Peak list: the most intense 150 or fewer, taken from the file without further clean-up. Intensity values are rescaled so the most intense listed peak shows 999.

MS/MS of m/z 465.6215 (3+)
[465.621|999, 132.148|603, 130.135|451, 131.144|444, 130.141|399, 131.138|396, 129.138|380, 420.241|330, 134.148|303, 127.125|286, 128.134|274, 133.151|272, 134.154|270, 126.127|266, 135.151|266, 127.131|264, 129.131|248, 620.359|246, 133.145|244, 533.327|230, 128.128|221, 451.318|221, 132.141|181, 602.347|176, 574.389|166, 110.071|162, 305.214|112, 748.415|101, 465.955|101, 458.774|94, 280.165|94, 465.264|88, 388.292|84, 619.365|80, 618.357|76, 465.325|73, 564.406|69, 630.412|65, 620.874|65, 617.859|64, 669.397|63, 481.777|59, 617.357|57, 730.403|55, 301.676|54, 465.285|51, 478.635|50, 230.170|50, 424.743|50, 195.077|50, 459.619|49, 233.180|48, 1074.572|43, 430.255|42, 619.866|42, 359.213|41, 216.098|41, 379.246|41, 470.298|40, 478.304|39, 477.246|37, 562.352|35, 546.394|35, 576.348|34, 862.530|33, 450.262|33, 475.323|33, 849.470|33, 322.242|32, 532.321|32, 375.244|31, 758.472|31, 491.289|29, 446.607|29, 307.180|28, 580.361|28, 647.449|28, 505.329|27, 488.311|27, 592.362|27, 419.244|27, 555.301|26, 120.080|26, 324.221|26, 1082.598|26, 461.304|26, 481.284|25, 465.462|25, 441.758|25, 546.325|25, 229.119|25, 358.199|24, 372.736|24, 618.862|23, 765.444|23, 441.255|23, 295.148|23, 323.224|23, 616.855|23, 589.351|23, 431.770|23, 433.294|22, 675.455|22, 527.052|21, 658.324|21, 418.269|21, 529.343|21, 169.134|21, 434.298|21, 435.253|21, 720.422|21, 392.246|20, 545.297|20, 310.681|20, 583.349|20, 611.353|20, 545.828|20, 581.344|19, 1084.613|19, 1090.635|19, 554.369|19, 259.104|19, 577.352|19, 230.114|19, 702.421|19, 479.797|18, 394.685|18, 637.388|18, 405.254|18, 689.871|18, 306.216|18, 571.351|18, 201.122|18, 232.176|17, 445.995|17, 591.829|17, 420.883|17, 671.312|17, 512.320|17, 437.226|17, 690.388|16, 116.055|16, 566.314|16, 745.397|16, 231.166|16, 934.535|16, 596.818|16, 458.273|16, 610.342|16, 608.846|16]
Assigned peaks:
- reporter ion, 126.13
- reporter ion, 127.13
- reporter ion, 127.13
- reporter ion, 128.13
- reporter ion, 128.13
- reporter ion, 129.13
- reporter ion, 129.14
- reporter ion, 130.14
- reporter ion, 130.14
- reporter ion, 131.14
- reporter ion, 131.14
- reporter ion, 132.14
- reporter ion, 132.15
- reporter ion, 133.15
- reporter ion, 133.15
- reporter ion, 134.15
- reporter ion, 134.15
- reporter ion, 135.15
- whole tag, 305.21
- whole tag 13C, 306.22
- y3++, 324.22
- y4-H2O++, 379.25
- a1, 392.25
- b1, 420.24
- y5++, 431.77
- y1, 451.32
- parent-H2O+++, 459.62
- parent+++, 465.62
- parent+++ 13C, 465.96
- y6-NH3++, 479.80
- y6++, 488.31
- a2, 505.33
- b2, 533.33
- a3, 592.36
- b3-H2O, 602.35
- b3, 620.36
- y3-NH3, 630.41
- y3, 647.45
- a4, 720.42
- b4-H2O, 730.40
- b4, 748.42
- y4-NH3, 758.47
- y5, 862.53
Plausible peptides:
  [TMTpro]-DLSQLT[Dehydrated]K[TMTpro] (fair)

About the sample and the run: organism=Homo sapiens. Recorded for this sample: run type: fraction series; material: spinal cord tissue; extract: high-pH reversed-phase peptide fraction; fraction: 05. Digest: trypsin. How were the spectra acquired? On Orbitrap Astral, using HCD.